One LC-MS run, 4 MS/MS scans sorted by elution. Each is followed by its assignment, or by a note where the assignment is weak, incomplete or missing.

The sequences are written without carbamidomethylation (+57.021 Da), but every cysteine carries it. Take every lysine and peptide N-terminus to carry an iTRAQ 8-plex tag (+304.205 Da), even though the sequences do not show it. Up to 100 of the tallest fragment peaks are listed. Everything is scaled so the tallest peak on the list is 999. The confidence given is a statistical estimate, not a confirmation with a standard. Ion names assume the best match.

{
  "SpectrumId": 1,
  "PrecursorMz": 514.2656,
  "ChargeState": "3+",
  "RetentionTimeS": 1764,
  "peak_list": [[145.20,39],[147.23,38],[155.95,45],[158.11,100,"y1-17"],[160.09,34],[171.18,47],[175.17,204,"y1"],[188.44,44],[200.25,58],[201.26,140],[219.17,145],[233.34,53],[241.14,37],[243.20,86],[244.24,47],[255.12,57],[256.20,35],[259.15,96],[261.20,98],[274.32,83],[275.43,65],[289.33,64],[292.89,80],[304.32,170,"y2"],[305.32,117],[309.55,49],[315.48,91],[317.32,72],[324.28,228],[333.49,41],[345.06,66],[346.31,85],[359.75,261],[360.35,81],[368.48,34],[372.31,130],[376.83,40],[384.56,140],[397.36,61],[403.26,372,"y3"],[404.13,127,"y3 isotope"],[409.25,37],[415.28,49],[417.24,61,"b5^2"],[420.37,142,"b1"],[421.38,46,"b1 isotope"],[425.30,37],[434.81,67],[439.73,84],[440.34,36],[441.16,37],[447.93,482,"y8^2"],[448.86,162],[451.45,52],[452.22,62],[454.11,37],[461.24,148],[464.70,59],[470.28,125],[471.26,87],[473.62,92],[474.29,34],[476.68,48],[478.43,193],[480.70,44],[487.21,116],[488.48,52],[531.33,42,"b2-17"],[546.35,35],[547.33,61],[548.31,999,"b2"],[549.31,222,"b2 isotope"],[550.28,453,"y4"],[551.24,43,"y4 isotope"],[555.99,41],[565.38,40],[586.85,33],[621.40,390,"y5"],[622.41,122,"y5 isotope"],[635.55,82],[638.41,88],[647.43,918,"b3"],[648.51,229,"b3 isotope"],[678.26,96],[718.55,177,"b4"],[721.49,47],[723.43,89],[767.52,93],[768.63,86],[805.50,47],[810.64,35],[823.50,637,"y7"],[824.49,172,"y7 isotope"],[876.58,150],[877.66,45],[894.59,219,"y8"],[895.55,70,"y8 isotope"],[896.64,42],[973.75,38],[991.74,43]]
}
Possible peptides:
1. DQVAN[Deamidated]SAFVER: 98%

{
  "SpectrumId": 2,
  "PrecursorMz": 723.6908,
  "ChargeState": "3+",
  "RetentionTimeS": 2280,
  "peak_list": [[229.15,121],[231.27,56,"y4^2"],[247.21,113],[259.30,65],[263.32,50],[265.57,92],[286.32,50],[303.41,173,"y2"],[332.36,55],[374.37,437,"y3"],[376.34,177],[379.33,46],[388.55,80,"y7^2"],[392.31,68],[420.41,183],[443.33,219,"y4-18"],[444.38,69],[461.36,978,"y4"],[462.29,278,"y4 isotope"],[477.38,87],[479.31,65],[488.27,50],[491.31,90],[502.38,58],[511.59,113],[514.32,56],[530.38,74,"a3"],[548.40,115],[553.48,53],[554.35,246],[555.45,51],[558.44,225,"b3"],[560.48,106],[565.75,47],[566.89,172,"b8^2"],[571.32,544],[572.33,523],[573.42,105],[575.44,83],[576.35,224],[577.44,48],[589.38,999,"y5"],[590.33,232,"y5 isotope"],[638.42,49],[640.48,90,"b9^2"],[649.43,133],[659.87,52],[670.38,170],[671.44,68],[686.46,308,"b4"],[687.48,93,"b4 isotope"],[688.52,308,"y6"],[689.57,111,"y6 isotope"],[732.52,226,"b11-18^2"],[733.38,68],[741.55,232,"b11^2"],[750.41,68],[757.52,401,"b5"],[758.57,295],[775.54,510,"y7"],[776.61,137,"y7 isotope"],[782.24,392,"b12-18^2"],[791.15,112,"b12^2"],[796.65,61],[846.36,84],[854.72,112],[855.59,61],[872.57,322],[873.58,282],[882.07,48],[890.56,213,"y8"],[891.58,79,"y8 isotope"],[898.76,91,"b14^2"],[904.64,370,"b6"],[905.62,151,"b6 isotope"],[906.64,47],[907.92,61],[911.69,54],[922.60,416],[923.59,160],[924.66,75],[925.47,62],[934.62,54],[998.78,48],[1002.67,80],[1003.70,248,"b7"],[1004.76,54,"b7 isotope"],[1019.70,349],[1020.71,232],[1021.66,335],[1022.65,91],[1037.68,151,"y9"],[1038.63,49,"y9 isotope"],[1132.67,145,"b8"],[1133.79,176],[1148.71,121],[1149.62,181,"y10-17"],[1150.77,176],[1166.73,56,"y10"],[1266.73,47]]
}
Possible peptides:
1. N[Ammonia-loss]GVQAM[Oxidation]VEFDSVQSAQR: 70%
2. anything else: 30%

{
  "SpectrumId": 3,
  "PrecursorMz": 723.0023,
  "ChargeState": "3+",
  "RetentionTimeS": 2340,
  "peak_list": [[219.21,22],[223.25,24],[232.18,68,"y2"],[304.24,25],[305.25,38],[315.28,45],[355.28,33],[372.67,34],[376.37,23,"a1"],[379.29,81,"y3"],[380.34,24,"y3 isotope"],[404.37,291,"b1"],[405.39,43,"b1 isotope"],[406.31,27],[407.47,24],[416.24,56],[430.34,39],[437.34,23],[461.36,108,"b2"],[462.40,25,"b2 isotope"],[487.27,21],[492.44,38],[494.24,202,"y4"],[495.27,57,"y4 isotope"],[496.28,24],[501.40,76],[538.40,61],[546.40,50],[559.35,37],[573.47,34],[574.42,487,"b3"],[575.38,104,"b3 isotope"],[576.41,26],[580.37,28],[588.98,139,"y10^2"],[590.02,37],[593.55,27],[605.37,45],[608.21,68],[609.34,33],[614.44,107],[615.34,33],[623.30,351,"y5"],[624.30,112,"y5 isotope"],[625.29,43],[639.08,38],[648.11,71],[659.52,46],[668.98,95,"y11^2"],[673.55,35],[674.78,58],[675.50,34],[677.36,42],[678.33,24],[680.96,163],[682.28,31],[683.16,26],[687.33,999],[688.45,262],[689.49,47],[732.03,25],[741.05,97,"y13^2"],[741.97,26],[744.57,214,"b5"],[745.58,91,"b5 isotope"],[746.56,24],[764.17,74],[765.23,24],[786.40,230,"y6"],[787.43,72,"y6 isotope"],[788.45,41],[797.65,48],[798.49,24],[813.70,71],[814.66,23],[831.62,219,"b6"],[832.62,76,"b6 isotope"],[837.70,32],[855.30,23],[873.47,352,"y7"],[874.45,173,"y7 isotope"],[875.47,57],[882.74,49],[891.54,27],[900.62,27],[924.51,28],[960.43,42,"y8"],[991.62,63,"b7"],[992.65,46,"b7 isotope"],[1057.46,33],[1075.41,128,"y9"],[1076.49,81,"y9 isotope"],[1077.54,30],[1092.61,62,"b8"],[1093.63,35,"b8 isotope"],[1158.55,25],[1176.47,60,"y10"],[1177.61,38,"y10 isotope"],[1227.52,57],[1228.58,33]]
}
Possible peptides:
1. VGLIGSCTN[Deamidated]SSYEDM[Oxidation]GR: 98%
Protein match: Aconitate hydratase, mitochondrial (Aco2, Q9ER34)

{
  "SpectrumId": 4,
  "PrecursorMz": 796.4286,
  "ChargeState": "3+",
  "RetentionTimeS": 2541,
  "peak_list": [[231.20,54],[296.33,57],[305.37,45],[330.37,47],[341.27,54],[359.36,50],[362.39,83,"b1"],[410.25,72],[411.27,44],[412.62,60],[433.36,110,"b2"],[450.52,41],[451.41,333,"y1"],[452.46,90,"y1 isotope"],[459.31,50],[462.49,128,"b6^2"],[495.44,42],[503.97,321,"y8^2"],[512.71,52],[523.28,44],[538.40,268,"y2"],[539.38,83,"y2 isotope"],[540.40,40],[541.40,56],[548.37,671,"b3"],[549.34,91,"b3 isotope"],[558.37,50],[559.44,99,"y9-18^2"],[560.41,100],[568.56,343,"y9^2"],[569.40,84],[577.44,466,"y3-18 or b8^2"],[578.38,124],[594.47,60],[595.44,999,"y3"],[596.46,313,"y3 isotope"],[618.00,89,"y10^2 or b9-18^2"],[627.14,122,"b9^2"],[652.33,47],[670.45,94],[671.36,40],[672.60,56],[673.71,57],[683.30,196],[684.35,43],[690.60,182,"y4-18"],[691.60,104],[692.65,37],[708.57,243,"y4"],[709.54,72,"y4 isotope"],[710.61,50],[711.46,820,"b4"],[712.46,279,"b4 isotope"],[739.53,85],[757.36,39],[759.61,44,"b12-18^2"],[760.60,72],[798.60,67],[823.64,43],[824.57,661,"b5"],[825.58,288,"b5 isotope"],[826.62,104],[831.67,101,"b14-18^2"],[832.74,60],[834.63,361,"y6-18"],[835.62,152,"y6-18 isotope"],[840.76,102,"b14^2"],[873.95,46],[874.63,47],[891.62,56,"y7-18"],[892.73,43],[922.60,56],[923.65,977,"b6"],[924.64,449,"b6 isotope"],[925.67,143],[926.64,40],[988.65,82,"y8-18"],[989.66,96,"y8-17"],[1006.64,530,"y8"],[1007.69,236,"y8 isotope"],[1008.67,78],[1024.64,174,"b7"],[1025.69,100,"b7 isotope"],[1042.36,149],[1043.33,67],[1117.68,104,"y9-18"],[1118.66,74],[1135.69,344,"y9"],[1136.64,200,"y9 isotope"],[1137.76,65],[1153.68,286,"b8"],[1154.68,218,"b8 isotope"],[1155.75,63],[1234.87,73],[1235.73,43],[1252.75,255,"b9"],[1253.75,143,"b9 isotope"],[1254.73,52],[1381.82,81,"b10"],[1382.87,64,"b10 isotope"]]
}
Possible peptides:
1. GADYLVTEVEN[Ammonia-loss]GGSLGSK: 30%
2. anything else: 70%

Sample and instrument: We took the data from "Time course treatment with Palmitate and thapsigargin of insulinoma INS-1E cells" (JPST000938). Sample: Rattus rattus. The sample: material: INS-1E insulinoma cells; strain: INS-1E. Digestion: trypsin. Spectra were recorded on LTQ Orbitrap Velos using CID fragmentation. Low-resolution MS/MS; allow 0.5 m/z on fragment masses.